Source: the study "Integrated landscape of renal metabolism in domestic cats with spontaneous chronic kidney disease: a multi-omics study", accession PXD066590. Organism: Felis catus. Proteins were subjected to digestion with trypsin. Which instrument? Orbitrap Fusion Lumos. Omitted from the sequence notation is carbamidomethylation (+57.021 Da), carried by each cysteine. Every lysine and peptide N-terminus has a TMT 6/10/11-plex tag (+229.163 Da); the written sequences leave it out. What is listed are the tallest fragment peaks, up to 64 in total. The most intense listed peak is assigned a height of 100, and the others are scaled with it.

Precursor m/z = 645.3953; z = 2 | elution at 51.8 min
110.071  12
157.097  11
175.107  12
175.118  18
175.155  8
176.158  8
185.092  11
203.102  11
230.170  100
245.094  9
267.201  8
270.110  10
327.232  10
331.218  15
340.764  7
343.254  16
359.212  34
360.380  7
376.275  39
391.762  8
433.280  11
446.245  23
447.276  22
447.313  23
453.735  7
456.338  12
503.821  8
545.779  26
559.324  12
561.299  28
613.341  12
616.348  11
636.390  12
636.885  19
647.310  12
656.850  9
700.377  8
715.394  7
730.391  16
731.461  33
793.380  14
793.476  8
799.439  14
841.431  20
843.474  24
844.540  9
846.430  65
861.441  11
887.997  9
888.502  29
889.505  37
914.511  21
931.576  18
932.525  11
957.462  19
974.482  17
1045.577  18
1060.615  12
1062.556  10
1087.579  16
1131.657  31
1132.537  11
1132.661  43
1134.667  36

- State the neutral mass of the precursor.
  (m/z − 1.00728) × 2 = 1288.776 Da.

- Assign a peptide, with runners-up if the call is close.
  ESIGNLAK (high, 99%)

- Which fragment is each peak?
  376.275 y1, 447.313 y2, 731.461 y5, 844.540 y6, 931.576 y7, 359.212 b1, 446.245 b2, 559.324 b3, 616.348 b4, 730.391 b5, 843.474 b6, 914.511 b7, 331.218 a1, 636.390 parent-H2O++, 636.885 parent-NH3++, 230.170 whole tag

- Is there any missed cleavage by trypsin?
  No missed sites.